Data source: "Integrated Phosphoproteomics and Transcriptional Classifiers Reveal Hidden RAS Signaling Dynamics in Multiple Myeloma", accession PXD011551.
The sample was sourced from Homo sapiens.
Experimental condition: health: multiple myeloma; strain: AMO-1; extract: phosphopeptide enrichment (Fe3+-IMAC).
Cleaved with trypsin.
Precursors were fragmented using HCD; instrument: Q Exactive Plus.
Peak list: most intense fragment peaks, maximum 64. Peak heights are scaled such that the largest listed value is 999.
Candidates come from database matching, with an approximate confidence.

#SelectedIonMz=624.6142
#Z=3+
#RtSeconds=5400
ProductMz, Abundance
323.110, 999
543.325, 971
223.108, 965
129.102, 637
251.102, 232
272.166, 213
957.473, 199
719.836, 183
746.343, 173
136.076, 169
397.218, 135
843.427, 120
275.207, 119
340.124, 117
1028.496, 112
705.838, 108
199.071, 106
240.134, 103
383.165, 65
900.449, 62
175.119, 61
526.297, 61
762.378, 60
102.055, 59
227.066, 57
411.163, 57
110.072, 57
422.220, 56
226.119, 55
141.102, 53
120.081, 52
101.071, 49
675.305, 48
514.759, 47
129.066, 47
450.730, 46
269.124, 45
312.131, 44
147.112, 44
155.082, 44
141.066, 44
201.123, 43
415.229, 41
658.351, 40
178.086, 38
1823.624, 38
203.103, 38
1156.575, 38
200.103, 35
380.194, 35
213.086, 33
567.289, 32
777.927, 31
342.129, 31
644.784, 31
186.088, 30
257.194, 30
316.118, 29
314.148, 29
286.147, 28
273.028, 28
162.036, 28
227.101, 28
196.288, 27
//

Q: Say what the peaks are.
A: 543.325 [y_5+] | 223.108 [a_2+] | 129.102 [y_1-H2O+] | 251.102 [b_2+] | 272.166 [y_5++] | 957.473 [y_11+] | 746.343 [b_9-H3PO4+] | 136.076 [Y immonium] | 397.218 [int(PGNK)] | 843.427 [y_9+] | 275.207 [y_2+] | 705.838 [y_18-H3PO4++] | 900.449 [y_10+] | 526.297 [y_5-NH3+] | 762.378 [y_19-H3PO4++] | 422.220 [y_9++] | 101.071 [int(GA-CO)] | 675.305 [b_8-H3PO4+] | 514.759 [y_12++] | 129.066 [int(GA)] | 450.730 [y_10++] | 269.124 [int(PGN)] | 147.112 [y_1+] | 155.082 [int(PG)] | 658.351 [y_6+] | 1156.575 [y_14+] | 200.103 [int(AGA)] | 213.086 [int(DP)] | 186.088 [int(GGA)]

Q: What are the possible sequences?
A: SYLS(ph)GGAGAAGGGGADPGNKK
Estimated probability: 0.99

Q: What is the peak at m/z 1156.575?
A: What appears at m/z 1156.575 is y_14+, namely the last 14 residues (GAAGGGGADPGNKK), charge 1+.